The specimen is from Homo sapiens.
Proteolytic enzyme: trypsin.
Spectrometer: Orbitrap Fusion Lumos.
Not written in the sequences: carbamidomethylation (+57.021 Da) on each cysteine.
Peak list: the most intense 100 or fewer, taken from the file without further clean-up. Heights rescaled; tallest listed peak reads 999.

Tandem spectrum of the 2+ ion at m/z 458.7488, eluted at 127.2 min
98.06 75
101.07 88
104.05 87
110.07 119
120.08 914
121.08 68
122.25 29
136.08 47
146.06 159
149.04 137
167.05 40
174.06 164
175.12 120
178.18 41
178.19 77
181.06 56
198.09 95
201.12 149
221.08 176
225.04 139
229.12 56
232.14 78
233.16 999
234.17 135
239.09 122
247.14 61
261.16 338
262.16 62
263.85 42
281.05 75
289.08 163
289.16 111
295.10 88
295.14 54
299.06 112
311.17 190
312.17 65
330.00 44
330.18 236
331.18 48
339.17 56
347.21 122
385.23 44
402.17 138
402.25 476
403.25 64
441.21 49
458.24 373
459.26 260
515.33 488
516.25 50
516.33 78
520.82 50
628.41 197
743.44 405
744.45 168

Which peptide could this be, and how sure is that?
* [+42.0106]-MDLILNR	99%

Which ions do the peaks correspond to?
515.33 y4; 402.25 y3; 743.44 y6; 628.41 y5; 744.45 y6 isotope; 174.06 b1; 289.08 b2; 146.06 a1; 402.17 b3; 175.12 y1; 289.16 y2; 104.05 immonium M; 516.33 y4 isotope; 403.25 y3 isotope

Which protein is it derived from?
BBSome complex member BBS7 (BBS7, Q8IWZ6), residues 1 to 7.